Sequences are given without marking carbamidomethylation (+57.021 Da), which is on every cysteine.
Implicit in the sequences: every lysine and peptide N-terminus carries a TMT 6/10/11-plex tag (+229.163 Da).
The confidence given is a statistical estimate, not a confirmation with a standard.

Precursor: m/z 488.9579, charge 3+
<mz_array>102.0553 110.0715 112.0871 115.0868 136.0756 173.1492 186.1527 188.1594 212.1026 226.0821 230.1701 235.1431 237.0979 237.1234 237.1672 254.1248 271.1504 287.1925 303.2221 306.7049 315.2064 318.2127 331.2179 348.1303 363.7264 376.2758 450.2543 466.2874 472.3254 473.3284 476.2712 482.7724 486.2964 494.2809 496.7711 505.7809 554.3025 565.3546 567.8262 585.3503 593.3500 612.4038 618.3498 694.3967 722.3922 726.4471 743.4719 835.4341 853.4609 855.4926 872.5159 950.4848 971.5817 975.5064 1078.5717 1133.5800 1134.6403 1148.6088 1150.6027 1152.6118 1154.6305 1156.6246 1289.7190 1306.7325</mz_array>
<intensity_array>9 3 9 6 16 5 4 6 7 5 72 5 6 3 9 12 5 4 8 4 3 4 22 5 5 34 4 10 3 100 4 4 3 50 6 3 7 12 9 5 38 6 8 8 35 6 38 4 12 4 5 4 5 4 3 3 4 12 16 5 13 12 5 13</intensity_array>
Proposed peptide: TYVENRPK
Match confidence: secure
Modifications: only the fixed ones; Elemental formula: C60[13C]8H111N15[15N]2O18; Precursor mass error: +1.1 ppm; Explained intensity: 72%; Backbone bonds with an ion: 6 of 7; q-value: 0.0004; Protein: Mitogen-activated protein kinase 8 (MAPK8, P45983); Location: 258-265
Interpreted peaks: {"immonium E": 102.0553, "immonium R-NH3": 112.0871, "immonium Y": 136.0756, "tag ion": 230.1701, "y2²⁺": 237.1672, "NR internal": 271.1504, "a1": 303.2221, "y3-NH3²⁺": 306.7049, "b1": 331.2179, "y4-NH3²⁺": 363.7264, "y1": 376.2758, "a2": 466.2874, "y2": 473.3284, "b2-H2O": 476.2712, "y6²⁺": 486.2964, "b2": 494.2809, "b6²⁺": 496.7711, "a3": 565.3546, "y7²⁺": 567.8262, "b3": 593.3500, "y3-NH3": 612.4038, "a4": 694.3967, "b4": 722.3922, "y4-NH3": 726.4471, "y4": 743.4719, "y5-NH3": 855.4926, "y5": 872.5159, "y6": 971.5817, "b6-NH3": 975.5064, "y7": 1134.6403}

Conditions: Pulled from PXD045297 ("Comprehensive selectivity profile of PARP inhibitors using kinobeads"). Derived from Homo sapiens. Recorded for this sample: material: lysate mix of HEK293, K-562, HepG2 cells and placenta; method: kinobeads pull-down, TMT labelled. Proteins were proteolysed with trypsin.